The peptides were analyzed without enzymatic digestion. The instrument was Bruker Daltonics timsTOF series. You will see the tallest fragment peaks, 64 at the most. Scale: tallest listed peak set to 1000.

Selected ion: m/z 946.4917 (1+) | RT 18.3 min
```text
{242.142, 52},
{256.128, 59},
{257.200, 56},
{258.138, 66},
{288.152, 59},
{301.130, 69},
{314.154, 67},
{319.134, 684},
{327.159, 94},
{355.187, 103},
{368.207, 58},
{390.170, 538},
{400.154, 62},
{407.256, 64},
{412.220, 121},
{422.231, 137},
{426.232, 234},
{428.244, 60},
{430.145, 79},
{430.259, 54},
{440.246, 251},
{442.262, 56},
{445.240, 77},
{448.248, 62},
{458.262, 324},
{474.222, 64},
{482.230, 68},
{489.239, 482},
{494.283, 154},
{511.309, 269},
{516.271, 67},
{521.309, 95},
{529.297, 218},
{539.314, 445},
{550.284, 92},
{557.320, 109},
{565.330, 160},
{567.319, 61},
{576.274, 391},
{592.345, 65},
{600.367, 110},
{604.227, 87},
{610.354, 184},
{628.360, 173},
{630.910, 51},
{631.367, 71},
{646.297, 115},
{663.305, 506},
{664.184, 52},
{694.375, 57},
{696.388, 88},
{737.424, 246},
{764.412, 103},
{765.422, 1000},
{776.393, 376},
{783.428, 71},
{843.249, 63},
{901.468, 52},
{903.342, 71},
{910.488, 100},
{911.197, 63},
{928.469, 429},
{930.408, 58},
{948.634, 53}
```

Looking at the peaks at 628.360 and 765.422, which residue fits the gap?
Here the gap is 137.062, a match for histidine (H) with its residue mass of 137.059.

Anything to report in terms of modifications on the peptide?
No, none to report.

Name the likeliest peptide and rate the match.
AVISSVAHY
Confidence: almost certain
Other contenders: none in contention

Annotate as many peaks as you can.
319.134 -> y2 +HY, 390.170 -> y3 +A, 489.239 -> y4 +V, 576.274 -> y5 +S, 663.305 -> y6 +S, 776.393 -> y7 +I, 458.262 -> b5, 557.320 -> b6 +V, 628.360 -> b7 +A, 765.422 -> b8 +H, 301.130 -> y2-H2O, 440.246 -> b5-H2O, 539.314 -> b6-H2O, 610.354 -> b7-H2O, 430.259 -> a5, 600.367 -> a7, 737.424 -> a8, 928.469 -> precursor-H2O, 258.138 -> internal-SVA, 288.152 -> internal-ISS